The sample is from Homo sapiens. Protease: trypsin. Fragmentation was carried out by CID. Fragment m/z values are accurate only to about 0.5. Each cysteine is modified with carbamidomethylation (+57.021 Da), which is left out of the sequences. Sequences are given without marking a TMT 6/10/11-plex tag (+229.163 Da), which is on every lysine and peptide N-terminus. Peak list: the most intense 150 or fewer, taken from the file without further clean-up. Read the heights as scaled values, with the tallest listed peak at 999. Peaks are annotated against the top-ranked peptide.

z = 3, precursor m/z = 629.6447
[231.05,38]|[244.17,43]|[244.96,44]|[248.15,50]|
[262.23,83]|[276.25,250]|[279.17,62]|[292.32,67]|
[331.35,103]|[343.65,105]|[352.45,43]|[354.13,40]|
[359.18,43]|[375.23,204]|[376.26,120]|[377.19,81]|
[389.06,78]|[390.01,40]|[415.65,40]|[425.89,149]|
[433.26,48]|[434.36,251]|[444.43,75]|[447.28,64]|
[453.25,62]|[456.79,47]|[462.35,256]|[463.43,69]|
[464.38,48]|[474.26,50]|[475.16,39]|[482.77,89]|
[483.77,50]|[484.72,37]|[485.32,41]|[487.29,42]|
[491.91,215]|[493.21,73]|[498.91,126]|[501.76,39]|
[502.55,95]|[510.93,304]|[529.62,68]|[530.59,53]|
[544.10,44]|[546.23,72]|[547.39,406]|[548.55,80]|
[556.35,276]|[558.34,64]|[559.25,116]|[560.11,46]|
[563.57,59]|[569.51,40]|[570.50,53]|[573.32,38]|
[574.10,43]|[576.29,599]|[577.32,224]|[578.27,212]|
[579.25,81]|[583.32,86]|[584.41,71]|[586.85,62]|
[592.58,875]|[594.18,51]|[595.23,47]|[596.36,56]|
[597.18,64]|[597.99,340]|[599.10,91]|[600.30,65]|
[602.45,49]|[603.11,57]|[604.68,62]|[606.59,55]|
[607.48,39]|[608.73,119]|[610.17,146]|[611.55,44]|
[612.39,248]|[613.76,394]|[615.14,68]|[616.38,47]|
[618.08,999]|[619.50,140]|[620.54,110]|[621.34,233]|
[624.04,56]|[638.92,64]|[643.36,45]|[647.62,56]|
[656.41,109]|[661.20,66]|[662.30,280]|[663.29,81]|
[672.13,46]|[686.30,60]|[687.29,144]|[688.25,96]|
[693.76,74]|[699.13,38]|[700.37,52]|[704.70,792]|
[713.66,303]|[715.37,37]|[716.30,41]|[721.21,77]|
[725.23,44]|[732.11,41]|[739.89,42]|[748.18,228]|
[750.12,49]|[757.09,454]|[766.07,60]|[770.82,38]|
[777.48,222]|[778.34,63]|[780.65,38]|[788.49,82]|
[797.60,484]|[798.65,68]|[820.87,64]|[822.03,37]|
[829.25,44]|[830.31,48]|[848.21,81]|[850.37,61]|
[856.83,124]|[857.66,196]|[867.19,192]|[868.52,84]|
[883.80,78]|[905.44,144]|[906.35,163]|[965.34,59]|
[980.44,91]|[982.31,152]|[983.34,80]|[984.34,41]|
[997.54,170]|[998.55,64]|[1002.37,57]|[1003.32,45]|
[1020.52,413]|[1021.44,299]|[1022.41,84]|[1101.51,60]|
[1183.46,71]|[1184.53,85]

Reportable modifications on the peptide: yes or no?
No, nothing to report.

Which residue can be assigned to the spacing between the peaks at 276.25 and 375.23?
A residue mass of 99.07, that of valine (V), matches the observed gap of 98.98.

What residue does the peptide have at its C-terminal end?
Arginine, symbol R.

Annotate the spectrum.
592.58 -> b8++, 704.70 -> b10-H2O++, 576.29 -> y5, 797.60 -> b12-H2O++, 757.09 -> b11++, 1020.52 -> b7, 547.39 -> b3, 613.76 -> y10++, 510.93 -> b7++, 713.66 -> b10++, 1021.44 -> b7 isotope, 462.35 -> y4, 434.36 -> b2 or y7++, 276.25 -> y2, 577.32 -> y5 isotope, 777.48 -> b5, 491.91 -> y8++, 375.23 -> y3, 905.44 -> b6, 656.41 -> b9++, 583.32 -> b8-H2O++, 848.21 -> b13-H2O++, 548.55 -> b3 isotope, 463.43 -> y4 isotope, 558.34 -> y5-H2O, 778.34 -> b5 isotope

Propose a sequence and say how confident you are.
  FGIDDQDYQNSVTR, 99%

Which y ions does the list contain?
y2, y3, y4, y5, y8 and y10.

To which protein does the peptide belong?
Phosphatidylinositol 5-phosphate 4-kinase type-2 beta (PIP4K2B, P78356), residues 110 to 123.

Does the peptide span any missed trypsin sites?
Missed cleavages: none.

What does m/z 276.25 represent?
Peak at m/z 276.25, assigned y2: the last 2 residues (TR), charge 1+.